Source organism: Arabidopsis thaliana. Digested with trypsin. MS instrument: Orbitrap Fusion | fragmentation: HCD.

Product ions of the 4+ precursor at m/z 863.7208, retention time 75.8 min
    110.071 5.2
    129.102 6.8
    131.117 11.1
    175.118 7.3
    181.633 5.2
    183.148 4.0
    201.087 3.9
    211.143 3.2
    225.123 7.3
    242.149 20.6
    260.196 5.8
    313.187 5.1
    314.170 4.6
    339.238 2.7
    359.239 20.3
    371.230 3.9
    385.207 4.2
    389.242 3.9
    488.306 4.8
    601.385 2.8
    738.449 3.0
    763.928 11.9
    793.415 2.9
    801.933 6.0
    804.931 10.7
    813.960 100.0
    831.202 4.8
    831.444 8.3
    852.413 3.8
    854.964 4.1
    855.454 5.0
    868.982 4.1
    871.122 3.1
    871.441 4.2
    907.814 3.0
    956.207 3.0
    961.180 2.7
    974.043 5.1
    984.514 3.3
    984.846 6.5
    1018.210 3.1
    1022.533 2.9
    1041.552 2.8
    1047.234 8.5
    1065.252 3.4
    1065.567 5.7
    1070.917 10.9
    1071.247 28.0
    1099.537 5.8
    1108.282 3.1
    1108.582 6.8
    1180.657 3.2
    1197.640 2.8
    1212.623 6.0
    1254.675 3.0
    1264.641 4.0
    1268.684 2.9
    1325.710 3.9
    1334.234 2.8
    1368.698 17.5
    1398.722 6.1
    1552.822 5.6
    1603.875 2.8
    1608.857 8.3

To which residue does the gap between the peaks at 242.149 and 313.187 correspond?
Observed difference: 71.038. Matching residue: alanine (A). Residue mass: 71.037.

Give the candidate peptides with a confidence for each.
IQASGETVGLHHFKPIKPLGSGDTGSVHLVELK
Probability: 99%

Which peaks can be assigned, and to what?
ion	m/z
y2	260.196
y3	389.242
y4	488.306
y5	601.385
y6	738.449
y11	1197.640
y12	1254.675
y14	1398.722
y16	1608.857
y16^2+	804.931
y17^2+	868.982
y19^2+	974.043
y27^3+	956.207
y29^3+	1018.210
y30^3+	1047.234
y31^3+	1070.917
b2	242.149
b3	313.187
b15^2+	801.933
y1-H2O	129.102
y3-H2O	371.230
b2-NH3	225.123
b12-H2O	1212.623
b15-NH3^2+	793.415
internal KPI	339.238
Imm-H	110.071
y31^3+ isotope	1071.247